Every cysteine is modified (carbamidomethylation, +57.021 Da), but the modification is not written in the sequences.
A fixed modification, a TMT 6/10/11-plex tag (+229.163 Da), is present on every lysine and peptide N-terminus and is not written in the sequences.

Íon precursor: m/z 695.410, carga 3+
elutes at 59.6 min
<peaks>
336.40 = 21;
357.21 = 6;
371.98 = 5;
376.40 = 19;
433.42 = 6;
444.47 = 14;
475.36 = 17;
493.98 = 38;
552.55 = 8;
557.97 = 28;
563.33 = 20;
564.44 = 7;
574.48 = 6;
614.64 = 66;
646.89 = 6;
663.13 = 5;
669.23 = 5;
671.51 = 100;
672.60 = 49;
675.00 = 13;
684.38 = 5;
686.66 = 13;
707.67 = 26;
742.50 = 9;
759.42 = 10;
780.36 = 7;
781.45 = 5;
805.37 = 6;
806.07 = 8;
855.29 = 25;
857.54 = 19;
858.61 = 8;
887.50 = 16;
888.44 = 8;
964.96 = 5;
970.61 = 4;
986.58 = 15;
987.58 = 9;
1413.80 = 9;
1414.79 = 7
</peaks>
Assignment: SM(+15.99)VPVQVQLDAPVVK, near certain
Mods: oxidation on M2 | Matched intensity: 86% | Cleavages seen: 11 of 14 | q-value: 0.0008 | Protein match: Regulator of chromosome condensation (Rcc1, Q8VE37) | Organism: Mus musculus | Neutral mass: 2083.208 Da
Explained peaks: y1 376.40, y2 475.36, y3 574.48, y4 671.51, y4++ 336.40, y5 742.50, y5++ 371.98, y6 857.54, y7 970.61, b3 563.33, b5 759.42, b6 887.50, b6++ 444.47, b7 986.58, b7++ 493.98, b8++ 557.97, b9++ 614.64, b11 1413.80, b11++ 707.67, b13++ 805.37, b14++ 855.29, b3 M+1 564.44, y4 M+1 672.60, y6 M+1 858.61, b6 M+1 888.44, b7 M+1 987.58, b11 M+1 1414.79

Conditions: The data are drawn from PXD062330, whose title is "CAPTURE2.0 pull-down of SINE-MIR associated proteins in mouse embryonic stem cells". Material from Mus musculus was analysed. Conditions of this sample: strain: embryonic stem cells; material: cells; extract: CAPTURE2.0 biotin pull-down (biotinylated dCas9 with MIR-targeting sgRNAs). The protease used was trypsin. The instrument was Orbitrap Eclipse, and the fragmentation method was CID. Fragments were measured at unit resolution, so match them within 0.5 m/z.